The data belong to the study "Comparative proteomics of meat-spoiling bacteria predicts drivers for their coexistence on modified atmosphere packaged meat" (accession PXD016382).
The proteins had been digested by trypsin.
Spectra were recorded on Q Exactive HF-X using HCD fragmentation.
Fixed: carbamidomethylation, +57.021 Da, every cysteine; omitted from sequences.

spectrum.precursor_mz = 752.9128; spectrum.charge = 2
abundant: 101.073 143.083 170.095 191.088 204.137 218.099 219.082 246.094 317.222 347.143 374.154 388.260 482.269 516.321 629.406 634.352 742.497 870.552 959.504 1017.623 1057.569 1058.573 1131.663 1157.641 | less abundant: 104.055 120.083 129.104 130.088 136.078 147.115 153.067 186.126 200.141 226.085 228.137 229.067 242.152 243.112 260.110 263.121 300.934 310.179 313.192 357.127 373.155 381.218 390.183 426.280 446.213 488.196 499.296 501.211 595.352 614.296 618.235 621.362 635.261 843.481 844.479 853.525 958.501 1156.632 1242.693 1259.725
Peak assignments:
* 147.115 = y1 +K
* 204.137 = y2 +G
* 317.222 = y3 +I
* 388.260 = y4 +A
* 516.321 = y5 +Q
* 629.406 = y6 +L
* 742.497 = y7 +L
* 870.552 = y8 +Q
* 1017.623 = y9 +F
* 1131.663 = y10 +N
* 1259.725 = y11 +Q
* 246.094 = b2 +NM
* 374.154 = b3 +Q
* 488.196 = b4 +N
* 129.104 = y1-H2O
* 130.088 = y1-NH3
* 186.126 = y2-H2O
* 499.296 = y5-NH3
* 853.525 = y8-NH3
* 1242.693 = y11-NH3
* 229.067 = b2-NH3
* 357.127 = b3-NH3
* 218.099 = a2
* 242.152 = internal QL
* 243.112 = internal QN
* 260.110 = internal MQ
* 313.192 = internal LQA
* 390.183 = internal QNF
* 426.280 = internal LLQA
* 101.073 = imm. Q
* 104.055 = imm. M
* 120.083 = imm. F
Peptide matches:
- NMQNFQLLQAIGK | 99%
PTMs: none
Formula: C66H109N19O19S
Calculated monoisotopic mass: 1503.7868 Da
Intensity explained: 58%
Bond coverage: 11 of 12
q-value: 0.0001
Protein match: 3-deoxy-7-phosphoheptulonate synthase (aroF, A0AAW9JVY2)
Protein's organism: Carnobacterium maltaromaticum
Neutral mass: 1503.811 Da
Residues the ladder does not order: N1-M2